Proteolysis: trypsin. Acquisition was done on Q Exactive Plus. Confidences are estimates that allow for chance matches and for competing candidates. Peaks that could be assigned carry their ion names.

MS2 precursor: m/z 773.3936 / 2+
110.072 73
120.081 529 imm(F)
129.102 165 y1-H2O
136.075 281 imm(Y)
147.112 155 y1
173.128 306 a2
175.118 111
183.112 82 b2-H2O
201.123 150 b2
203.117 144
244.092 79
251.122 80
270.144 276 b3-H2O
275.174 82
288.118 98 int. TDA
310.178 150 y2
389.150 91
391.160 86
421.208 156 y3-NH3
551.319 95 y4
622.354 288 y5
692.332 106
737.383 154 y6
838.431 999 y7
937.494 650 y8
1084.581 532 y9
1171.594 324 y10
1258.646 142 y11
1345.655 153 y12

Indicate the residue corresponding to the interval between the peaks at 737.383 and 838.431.
Spacing 101.048 -> threonine (T), residue mass 101.048.

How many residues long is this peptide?
It contains 14 residues.

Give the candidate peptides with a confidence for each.
LSSSSFVTDALQYK
Probability: 99%

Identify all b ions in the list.
b2.